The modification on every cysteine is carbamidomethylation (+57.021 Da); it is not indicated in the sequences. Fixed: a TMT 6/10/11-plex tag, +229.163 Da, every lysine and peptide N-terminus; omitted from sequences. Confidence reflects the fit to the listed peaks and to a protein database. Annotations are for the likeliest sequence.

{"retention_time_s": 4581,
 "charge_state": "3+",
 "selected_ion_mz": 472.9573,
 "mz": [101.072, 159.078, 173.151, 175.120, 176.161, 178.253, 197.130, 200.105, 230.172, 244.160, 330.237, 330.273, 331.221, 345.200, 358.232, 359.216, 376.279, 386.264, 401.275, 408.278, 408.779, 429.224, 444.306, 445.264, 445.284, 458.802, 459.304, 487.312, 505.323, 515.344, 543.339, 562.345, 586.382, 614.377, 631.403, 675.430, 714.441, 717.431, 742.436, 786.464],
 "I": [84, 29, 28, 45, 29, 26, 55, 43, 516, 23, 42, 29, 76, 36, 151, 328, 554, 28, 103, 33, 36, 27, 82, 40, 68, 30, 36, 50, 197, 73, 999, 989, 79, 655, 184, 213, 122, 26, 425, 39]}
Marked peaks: y1 at 376.279 | y2 at 505.323 | y3 at 562.345 | y4 at 675.430 | b1 at 359.216 | b3 at 543.339 | b4 at 614.377 | b5 at 742.436 | y2-H2O at 487.312 | y2-H2O++ at 244.160 | y5-NH3 at 786.464 | a1 at 331.221 | a2 at 444.306 | a3 at 515.344 | a4 at 586.382 | a5 at 714.441 | int(AQ) at 200.105 | imm. Q at 101.072 | tag ion at 230.172
Top candidate: EIAAQIGEK
Match probability: 0.99
PTMs: only the fixed ones
Error: +7.8 ppm
Explained intensity: 84%
Backbone bonds with an ion: 7 of 8
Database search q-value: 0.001
Source protein: Peptide-binding protein (Dhaf_0254, B8G0Q3)
Position in protein: 28-36

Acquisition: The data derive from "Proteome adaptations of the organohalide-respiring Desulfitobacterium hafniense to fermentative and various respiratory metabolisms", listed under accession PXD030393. The biological material was derived from Desulfitobacterium hafniense DCB-2. Sample details: strain: DCB-2; material: cells; extract: OFF-Gel peptide fraction; fraction: 01. Proteolysis was carried out with trypsin. How were the spectra acquired? On Orbitrap Fusion Lumos, using HCD.